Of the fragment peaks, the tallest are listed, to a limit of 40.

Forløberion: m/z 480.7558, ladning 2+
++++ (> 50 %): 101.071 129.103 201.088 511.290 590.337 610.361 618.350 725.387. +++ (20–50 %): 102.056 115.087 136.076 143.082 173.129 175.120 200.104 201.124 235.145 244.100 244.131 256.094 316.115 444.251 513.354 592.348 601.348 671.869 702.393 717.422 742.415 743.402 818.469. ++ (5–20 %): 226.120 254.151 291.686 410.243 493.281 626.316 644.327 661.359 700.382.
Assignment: EGIKTVDQA, good
Error: +4.9 ppm
Intensity explained: 37%
Cleavages seen: 2 of 8
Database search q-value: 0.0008
Protein: Control of competence regulator ComK, YlbF/YmcA (DEACI_0469, A0A8S0X373)
Taxon: Acididesulfobacillus acetoxydans
Labelled peaks:
* 101.071 = immonium Q
* 102.056 = a1
* 200.104 = y2-H2O
* 201.088 = y2-NH3
* 316.115 = y3-NH3
* 410.243 = b4-H2O
* 511.290 = b5-H2O
* 610.361 = b6-H2O
* 644.327 = y6-NH3
* 661.359 = y6
* 725.387 = b7-H2O
* 743.402 = b7

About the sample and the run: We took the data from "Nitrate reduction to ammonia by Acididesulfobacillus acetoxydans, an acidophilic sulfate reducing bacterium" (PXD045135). In terms of species, the sample is from Acididesulfobacillus acetoxydans. The sample: strain: DSM 29876; material: cells; medium: anoxic basal medium with glycerol and yeast extract; time: mid-exponential phase; treatment: sulfate as electron acceptor (20 mM sulfate). The proteins had been digested by trypsin. Acquisition: HCD on Orbitrap Exploris 480.